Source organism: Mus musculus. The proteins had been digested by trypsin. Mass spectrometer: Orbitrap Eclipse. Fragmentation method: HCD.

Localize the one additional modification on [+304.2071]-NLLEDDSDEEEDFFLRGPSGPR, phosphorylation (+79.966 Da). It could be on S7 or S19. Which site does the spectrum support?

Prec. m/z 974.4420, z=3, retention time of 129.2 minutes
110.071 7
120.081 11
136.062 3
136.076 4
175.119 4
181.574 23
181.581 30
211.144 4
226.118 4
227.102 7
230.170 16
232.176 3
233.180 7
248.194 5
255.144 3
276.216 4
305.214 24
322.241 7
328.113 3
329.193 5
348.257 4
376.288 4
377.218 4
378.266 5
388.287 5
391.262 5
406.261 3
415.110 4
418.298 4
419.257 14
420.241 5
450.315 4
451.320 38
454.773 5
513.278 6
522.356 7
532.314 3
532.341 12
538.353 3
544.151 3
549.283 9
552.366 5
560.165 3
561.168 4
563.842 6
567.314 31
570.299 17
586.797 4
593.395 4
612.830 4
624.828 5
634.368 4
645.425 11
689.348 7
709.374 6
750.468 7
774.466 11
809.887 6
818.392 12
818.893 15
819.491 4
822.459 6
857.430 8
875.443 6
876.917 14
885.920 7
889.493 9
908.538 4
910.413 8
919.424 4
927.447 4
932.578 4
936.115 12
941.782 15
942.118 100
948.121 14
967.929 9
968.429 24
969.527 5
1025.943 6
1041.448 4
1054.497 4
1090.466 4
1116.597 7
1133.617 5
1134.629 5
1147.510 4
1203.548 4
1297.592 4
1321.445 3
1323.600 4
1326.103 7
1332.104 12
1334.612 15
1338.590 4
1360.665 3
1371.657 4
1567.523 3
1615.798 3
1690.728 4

Looking at y10²⁺ at 567.314, y6 at 570.299 and y14²⁺ at 818.392, the match is with S7, not with S19. Modification site S7, peptide [+304.2071]-NLLEDDS[+79.9663]DEEEDFFLRGPSGPR.

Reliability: 99%
Fragment ions: {"120.081": "immonium F", "175.119": "y1", "255.144": "y2-NH3", "305.214": "whole tag", "329.193": "y3", "391.262": "a1", "419.257": "b1", "420.241": "y8²⁺", "513.278": "y5", "532.341": "b2", "567.314": "y10²⁺", "570.299": "y6", "624.828": "y11²⁺", "645.425": "b3", "689.348": "y12²⁺", "709.374": "y7-NH3", "774.466": "b4", "818.392": "y14²⁺", "818.893": "y14²⁺ isotope", "822.459": "y8-NH3", "889.493": "b5", "910.413": "y16-H3PO4²⁺", "941.782": "p-H3PO4³⁺", "967.929": "y17-H3PO4²⁺", "969.527": "y9-NH3", "1116.597": "y10-NH3", "1133.617": "y10", "1134.629": "y10 isotope", "1360.665": "y12-NH3", "1690.728": "b12-H3PO4"}